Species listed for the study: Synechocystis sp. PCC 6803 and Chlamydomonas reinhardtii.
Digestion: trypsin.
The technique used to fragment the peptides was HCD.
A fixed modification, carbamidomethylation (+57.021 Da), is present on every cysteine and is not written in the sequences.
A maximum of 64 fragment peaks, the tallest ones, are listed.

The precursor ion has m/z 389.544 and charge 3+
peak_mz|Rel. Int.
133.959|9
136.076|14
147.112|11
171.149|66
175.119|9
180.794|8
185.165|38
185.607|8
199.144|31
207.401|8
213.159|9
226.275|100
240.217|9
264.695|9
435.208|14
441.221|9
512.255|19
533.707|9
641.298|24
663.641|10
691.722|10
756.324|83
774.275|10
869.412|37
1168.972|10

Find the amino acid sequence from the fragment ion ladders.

The neutral mass calculated from the precursor m/z 389.544 and charge 3+ is 1165.610 Da.

y series read C-terminus first; origin at water plus a proton (19.018):
y1 175.119: +156.101 = R
y3 441.221: +266.102 = maybe E + H; order not shown
y4 512.255: +71.034 = A
y5 641.298: +129.043 = E
y6 756.324: +115.026 = D
y7 869.412: +113.088 = L/I
From the final y ion to the full peptide (MH+): 297.21 = a gap, left open

Partial sequence: (297.21 Da)LDEA(266.102 Da)R. L is written for L/I.

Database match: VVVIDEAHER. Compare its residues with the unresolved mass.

- VVV: calculated 297.205, observed 297.21
- HE: calculated 266.102, observed 266.102
Total: 1165.609 Da calculated, 1165.610 Da from the precursor.

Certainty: almost certain, 99%
What each peak is: {"y1+": 175.119, "y3+": 441.221, "y4+": 512.255, "y5+": 641.298, "y6+": 756.324, "y7+": 869.412, "y7++": 435.208, "b2+": 199.144, "a2+": 171.149, "internal-VI-CO": 185.165, "internal-VI": 213.159}